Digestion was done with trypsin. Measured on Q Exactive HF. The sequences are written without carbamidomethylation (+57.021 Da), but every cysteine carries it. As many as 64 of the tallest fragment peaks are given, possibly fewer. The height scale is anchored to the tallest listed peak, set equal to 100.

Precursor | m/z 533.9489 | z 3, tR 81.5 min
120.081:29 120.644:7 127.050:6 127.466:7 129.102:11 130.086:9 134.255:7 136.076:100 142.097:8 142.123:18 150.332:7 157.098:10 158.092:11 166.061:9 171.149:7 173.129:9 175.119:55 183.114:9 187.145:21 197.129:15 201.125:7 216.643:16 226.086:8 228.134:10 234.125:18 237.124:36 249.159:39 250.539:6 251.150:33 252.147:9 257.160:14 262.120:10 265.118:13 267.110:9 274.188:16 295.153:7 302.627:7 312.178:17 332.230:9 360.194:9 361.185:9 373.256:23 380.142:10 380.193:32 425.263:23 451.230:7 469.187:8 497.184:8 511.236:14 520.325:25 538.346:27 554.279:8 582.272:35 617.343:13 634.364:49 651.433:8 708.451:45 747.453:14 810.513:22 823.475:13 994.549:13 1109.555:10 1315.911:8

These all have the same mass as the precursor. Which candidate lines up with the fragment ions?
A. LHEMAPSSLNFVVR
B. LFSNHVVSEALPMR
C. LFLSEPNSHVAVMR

A, which is LHEMAPSSLNFVVR. The counts of b and y ions that match are 10 for A, 1 for B and 1 for C.

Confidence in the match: high, 99%
Peaks accounted for: [(175.119, "y1 +R"), (274.188, "y2 +V"), (373.256, "y3 +V"), (520.325, "y4 +F"), (634.364, "y5 +N"), (747.453, "y6 +L"), (251.150, "b2 +LH"), (380.193, "b3 +E"), (511.236, "b4 +M"), (582.272, "b5 +A"), (158.092, "y1-NH3"), (257.160, "y2-NH3"), (617.343, "y5-NH3"), (554.279, "a5"), (361.185, "int(NFV)"), (469.187, "int(HEMA)"), (120.081, "Imm-F")]